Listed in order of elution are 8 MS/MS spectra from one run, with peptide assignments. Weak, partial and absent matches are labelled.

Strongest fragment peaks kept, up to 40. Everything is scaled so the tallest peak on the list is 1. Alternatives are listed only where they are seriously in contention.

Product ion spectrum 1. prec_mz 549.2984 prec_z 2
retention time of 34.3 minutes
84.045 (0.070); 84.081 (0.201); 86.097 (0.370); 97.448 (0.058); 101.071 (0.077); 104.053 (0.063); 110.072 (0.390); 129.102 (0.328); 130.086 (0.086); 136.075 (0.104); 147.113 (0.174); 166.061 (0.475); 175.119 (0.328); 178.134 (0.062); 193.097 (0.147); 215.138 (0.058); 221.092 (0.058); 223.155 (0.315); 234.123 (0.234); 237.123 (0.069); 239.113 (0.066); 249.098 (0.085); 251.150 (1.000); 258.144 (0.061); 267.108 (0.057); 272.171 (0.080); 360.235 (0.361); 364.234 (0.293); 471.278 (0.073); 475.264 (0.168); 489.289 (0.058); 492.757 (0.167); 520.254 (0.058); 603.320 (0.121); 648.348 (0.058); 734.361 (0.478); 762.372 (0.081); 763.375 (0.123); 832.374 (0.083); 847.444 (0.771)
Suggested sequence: IHLMQN[Deamidated]GKR - 0.99
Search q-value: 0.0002
Observed mass: 1096.582 Da
What each peak is:
84.05  immonium Q-NH3
84.08  immonium K-NH3
86.10  immonium L/I
101.07  immonium Q
104.05  immonium M
110.07  immonium H
175.12  y1
223.16  a2
251.15  b2
360.24  y3
364.23  b3
475.26  y4
492.76  y8++
603.32  y5
734.36  y6
847.44  y7

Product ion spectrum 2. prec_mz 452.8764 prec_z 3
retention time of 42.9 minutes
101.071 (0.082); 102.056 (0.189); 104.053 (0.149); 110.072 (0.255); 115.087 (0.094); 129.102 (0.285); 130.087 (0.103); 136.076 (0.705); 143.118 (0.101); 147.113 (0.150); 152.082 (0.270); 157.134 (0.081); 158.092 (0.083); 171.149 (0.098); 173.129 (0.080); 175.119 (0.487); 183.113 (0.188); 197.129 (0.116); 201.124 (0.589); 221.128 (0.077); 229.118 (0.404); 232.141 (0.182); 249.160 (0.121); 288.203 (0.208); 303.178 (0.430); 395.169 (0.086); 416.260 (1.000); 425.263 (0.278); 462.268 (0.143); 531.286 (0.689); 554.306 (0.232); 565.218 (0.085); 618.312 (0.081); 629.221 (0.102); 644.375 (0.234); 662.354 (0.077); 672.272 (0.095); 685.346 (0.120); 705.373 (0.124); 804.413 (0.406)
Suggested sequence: [Acetyl]-HTNYNMEHIR - 0.65; else another sequence or form - 0.35
Observed mass: 1355.607 Da
What each peak is:
102.06  immonium E
104.05  immonium M
110.07  immonium H
136.08  immonium Y
152.08  a1
158.09  y1-NH3
175.12  y1
288.20  y2
395.17  b3
425.26  y3
554.31  y4
672.27  b5
685.35  y5

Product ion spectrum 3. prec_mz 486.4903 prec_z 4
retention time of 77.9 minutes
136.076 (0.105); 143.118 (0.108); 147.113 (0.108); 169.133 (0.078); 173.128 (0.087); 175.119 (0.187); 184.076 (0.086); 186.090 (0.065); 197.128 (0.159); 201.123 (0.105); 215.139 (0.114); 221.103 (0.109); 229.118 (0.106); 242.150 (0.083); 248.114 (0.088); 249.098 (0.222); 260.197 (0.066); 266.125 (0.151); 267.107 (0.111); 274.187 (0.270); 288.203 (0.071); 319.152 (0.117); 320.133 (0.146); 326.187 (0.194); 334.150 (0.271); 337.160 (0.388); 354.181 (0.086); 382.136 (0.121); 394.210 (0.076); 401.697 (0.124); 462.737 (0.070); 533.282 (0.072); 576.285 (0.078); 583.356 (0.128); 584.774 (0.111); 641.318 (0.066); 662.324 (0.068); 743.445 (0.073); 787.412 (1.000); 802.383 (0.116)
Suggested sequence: QHAPVEIDEHPC[Propionamide]IEVR - 0.70; else another sequence or form - 0.30
Observed mass: 1941.932 Da
What each peak is:
169.13  int PV-CO
175.12  y1
197.13  int PV
201.12  int VE-CO
229.12  int VE
248.11  b2-H2O
249.10  b2-NH3
266.13  b2
267.11  int EH
274.19  y2
319.15  b3-H2O
320.13  b3-NH3
337.16  b3
382.14  int DEH
394.21  y6++
462.74  y7++
533.28  b5
584.77  y9++
641.32  y10++
662.32  b6
787.41  y6

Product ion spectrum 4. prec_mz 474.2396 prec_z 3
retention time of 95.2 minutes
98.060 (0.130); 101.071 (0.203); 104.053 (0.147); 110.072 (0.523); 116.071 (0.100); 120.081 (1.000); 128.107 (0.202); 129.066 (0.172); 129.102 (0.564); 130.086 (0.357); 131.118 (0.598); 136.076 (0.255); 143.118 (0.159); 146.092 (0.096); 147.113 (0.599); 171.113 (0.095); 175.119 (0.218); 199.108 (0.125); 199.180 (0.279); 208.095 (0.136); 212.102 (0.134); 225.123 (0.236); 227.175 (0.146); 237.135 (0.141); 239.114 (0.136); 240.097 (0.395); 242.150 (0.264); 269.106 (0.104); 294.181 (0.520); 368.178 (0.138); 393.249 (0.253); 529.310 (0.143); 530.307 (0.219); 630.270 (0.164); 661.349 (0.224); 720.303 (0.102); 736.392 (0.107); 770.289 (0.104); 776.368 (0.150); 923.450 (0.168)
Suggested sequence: LQQQFN[Deamidated]MHVFK - 0.98
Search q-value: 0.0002
Observed mass: 1419.697 Da
What each peak is:
101.07  immonium Q
104.05  immonium M
110.07  immonium H
120.08  immonium F
129.10  y1-H2O
130.09  y1-NH3
147.11  y1
225.12  b2-NH3
237.14  int HV
242.15  b2
269.11  int MH
294.18  y2
368.18  int MHV
393.25  y3
530.31  y4
661.35  y5
776.37  y6
923.45  y7

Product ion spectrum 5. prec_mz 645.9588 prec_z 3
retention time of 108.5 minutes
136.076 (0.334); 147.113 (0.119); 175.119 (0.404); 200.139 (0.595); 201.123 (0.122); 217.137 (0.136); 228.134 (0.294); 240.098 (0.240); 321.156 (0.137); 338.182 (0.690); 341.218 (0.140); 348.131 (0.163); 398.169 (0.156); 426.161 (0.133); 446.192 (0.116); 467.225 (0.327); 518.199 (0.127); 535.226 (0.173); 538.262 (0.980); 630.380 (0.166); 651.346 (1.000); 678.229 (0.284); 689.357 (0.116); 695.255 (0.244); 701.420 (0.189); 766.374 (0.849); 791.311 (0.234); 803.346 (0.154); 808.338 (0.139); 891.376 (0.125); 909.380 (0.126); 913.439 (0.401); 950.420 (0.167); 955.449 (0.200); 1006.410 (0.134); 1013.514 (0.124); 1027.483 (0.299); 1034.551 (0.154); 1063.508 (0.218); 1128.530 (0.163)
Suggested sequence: [Delta:H(2)C(2)]-QNEHC[Carbamidomethyl]LTNFDLAEYR - 0.85; else another sequence or form - 0.15
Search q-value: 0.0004
Observed mass: 1934.855 Da
What each peak is:
136.08  immonium Y
175.12  y1
321.16  y2-NH3
338.18  y2
348.13  b5++
398.17  b3
446.19  b7-H2O++
467.23  y3
518.20  b4-NH3
535.23  b4
538.26  y4
651.35  y5
678.23  b5-NH3
695.26  b5
766.37  y6
791.31  b6-NH3
808.34  b6
891.38  b7-H2O
909.38  b7
913.44  y7
1006.41  b8-NH3
1027.48  y8
1128.53  y9

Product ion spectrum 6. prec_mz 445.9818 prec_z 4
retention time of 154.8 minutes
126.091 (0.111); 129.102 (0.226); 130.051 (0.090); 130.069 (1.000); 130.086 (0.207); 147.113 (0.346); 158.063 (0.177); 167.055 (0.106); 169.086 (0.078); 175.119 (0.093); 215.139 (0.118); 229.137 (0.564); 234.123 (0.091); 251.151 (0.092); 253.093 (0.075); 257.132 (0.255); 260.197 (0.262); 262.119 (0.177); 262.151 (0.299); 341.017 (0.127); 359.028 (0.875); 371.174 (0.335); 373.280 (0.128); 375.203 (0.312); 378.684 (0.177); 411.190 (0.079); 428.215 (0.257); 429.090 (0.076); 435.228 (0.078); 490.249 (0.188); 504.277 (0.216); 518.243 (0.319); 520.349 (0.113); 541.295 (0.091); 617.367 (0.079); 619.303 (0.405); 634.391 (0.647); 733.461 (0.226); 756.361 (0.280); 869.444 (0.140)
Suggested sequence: [Acetyl]-KQELEEILHDLESR - 0.55; else K[Acetyl]QELEEILHDLESR - 0.05; else another sequence or form - 0.40
The doubt is over which residue is modified.
Observed mass: 1779.898 Da
What each peak is (first sequence):
175.12  y1
262.15  y2
378.68  y6++
411.19  b3-NH3
428.22  b3
435.23  y7++
504.28  y4
541.30  b4
619.30  y5
756.36  y6
869.44  y7

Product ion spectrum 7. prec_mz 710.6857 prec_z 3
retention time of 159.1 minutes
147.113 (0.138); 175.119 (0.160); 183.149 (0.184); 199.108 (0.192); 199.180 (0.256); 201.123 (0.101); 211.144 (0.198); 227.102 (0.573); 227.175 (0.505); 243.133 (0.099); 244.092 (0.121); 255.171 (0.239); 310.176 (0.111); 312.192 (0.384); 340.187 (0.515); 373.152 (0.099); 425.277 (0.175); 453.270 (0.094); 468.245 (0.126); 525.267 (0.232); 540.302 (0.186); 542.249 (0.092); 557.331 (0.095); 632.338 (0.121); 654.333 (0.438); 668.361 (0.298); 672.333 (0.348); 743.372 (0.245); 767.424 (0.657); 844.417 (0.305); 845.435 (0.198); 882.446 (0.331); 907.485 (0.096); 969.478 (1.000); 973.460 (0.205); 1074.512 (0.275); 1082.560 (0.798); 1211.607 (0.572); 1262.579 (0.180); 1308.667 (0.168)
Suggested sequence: [Acetyl]-IVGLDQVTGMTETAFGSAYK - 0.90
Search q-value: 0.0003
Observed mass: 2129.035 Da
What each peak is:
147.11  y1
201.12  int VT
227.18  a2
244.09  int DQ
255.17  b2
310.18  y2
312.19  b3
425.28  b4
468.25  y4
525.27  y5
540.30  b5
668.36  b6
672.33  y6
743.37  y7
767.42  b7
844.42  y8
907.49  b9-H2O
973.46  y9
1074.51  y10
1262.58  y12

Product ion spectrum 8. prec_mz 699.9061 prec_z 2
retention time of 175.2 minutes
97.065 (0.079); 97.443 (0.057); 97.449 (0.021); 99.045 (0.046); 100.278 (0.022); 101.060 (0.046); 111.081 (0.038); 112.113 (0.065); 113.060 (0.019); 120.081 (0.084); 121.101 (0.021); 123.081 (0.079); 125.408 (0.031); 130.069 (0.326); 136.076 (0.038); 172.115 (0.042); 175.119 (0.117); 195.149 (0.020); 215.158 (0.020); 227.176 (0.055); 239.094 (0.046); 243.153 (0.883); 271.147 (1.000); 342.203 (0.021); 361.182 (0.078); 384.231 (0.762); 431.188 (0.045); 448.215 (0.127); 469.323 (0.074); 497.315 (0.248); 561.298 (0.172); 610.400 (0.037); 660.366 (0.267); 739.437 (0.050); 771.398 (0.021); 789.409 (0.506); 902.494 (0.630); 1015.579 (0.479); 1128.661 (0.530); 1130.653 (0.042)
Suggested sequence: [Delta:H(2)C(2)]-LMLLLEVISGER - 0.85; else another sequence or form - 0.15
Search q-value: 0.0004
Observed mass: 1397.798 Da
What each peak is:
112.11  a1
175.12  y1
227.18  int LL
243.15  a2
271.15  b2
342.20  int LEV
361.18  y3
384.23  b3
431.19  y4-NH3
448.22  y4
469.32  a4
497.32  b4
561.30  y5
610.40  b5
660.37  y6
739.44  b6
771.40  y7-H2O
789.41  y7
902.49  y8
1015.58  y9
1128.66  y10

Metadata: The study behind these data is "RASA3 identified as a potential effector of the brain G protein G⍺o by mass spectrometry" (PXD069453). Taxonomy: Mus musculus. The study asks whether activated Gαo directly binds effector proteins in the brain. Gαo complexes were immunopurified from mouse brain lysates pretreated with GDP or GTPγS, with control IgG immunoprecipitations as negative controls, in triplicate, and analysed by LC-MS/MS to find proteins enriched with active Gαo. Recorded for this sample: material: whole brain lysate immunoprecipitate; treatment: anti-Gαo IP, GDP; dose: 100 µM nucleotide; extract: gel plug in-gel tryptic digest. Digestion of the proteins employed trypsin. The instrument in this experiment was Q Exactive Plus; ions were fragmented by HCD.